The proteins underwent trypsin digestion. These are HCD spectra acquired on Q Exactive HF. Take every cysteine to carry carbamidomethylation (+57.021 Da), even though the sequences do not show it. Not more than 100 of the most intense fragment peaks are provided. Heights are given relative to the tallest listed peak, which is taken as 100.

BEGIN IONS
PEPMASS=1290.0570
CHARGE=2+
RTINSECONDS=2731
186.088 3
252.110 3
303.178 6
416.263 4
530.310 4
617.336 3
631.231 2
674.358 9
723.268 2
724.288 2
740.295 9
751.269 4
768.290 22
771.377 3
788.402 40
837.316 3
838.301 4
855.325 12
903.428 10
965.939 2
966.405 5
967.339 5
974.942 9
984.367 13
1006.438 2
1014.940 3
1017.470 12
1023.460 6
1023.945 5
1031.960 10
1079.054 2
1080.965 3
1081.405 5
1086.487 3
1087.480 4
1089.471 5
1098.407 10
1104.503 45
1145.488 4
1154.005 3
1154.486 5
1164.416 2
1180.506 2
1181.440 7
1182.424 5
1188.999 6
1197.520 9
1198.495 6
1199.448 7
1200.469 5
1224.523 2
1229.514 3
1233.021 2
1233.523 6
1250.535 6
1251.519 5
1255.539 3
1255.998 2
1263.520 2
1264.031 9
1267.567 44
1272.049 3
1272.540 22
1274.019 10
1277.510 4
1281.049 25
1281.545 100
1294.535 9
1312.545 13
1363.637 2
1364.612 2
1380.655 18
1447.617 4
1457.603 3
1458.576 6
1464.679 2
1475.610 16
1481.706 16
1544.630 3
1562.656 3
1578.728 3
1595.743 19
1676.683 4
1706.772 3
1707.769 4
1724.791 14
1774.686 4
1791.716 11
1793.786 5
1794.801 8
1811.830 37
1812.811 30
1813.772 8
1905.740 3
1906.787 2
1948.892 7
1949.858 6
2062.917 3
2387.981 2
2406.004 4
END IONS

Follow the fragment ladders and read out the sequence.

Precursor neutral mass is 2578.099 Da (m/z 1290.0570, charge state 2+).

y series | from C-terminus | start H2O + H+ (19.018):
y2 303.178: +284.160 = a gap that may be Q + R (this step gives no order)
y3 416.263: +113.085 = L/I
y4 530.310: +114.047 = N
y5 617.336: +87.026 = S
y6 674.358: +57.022 = G
y7 788.402: +114.044 = N
y8 903.428: +115.026 = D
y9 1017.470: +114.042 = N
y10 1104.503: +87.033 = S
y11 1267.567: +163.064 = Y
y12 1380.655: +113.088 = L/I
y13 1481.706: +101.051 = T
y14 1595.743: +114.037 = N
y15 1724.791: +129.048 = E
y16 1811.830: +87.039 = S
y17 1948.892: +137.062 = H
y18 2062.917: +114.025 = N
Subtracting the last y ion from MH+: 516.19 = a stretch of undetermined residues

b series, reading in from the N-terminus, initial value a proton (1.007):
b2 186.088: +185.081 = a gap that may be A + N, or G + Q (this step gives no order)
b? 631.231: +445.143 = a stretch of undetermined residues
b? 768.290: +137.059 = H
b? 855.325: +87.035 = S
b? 984.367: +129.042 = E
b? 1098.407: +114.040 = N
b? 1199.448: +101.041 = T
b? 1312.545: +113.097 = L/I
b? 1475.610: +163.065 = Y
b? 1562.656: +87.046 = S
b? 1676.683: +114.027 = N
b? 1791.716: +115.033 = D
b? 1905.740: +114.024 = N

Between the cleavages of b 186.088 and y 2062.917, by the precursor mass: 331.11 = a stretch of undetermined residues

Combined: [185.081][331.11]NHSENTLYSNDNGSNL[284.160]. These steps give only the mass of each gap. I and L are not distinguished.

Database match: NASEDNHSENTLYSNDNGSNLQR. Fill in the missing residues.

185.081 Da is NA, whose residues add up to 185.080.
331.11 Da is SED, whose residues add up to 331.102.
284.160 Da is QR, whose residues add up to 284.160.
The peptide's calculated mass is 2578.092 Da.

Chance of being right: 99%
Marked peaks: 1281.545 (precursor-NH3(2+)), 1104.503 (y10), 1267.567 (y11), 788.402 (y7), 1811.830 (y16), 1281.049 (precursor-H2O(2+)), 768.290 (b7), 1595.743 (y14), 1380.655 (y12), 1481.706 (y13), 1475.610 (b13), 1724.791 (y15), 1312.545 (b12), 984.367 (b9), 855.325 (b8), 1017.470 (y9), 1791.716 (b16), 903.428 (y8), 1031.960 (y18(2+)), 1098.407 (b10), 740.295 (a7), 1197.520 (y21(2+)), 674.358 (y6), 1294.535 (b12-H2O), 974.942 (y17(2+)), 1794.801 (y16-NH3), 1948.892 (y17), 1181.440 (b11-H2O), 1199.448 (b11), 1250.535 (y11-NH3), 1188.999 (y21-NH3(2+)), 1023.460 (y18-NH3(2+)), 1458.576 (b13-NH3), 303.178 (y2), 1233.523 (y22(2+) M+1), 1089.471 (y19(2+)), 967.339 (b9-NH3), 1793.786 (y16-H2O), 1182.424 (b11-NH3), 1087.480 (y10-NH3), 416.263 (y3), 1707.769 (y15-NH3), 1774.686 (b16-NH3), 751.269 (b7-NH3), 530.310 (y4), 838.301 (b8-NH3), 1145.488 (y20-NH3(2+)), 1676.683 (b15), 1447.617 (a13), 617.336 (y5), 1562.656 (b14), 1154.005 (y20(2+)), 1578.728 (y14-NH3), 771.377 (y7-NH3), 1905.740 (b17), 1457.603 (b13-H2O), 1080.965 (y19-NH3(2+)), 2062.917 (y18), 252.110 (internal NH), 1086.487 (y10-H2O), 1544.630 (b14-H2O), 837.316 (b8-H2O), 186.088 (b2), 1706.772 (y15-H2O), 631.231 (b6), 2387.981 (b22-NH3), 1224.523 (y22-NH3(2+)), 1464.679 (y13-NH3), 965.939 (y17-H2O(2+)), 1363.637 (y12-NH3), 1233.021 (y22(2+))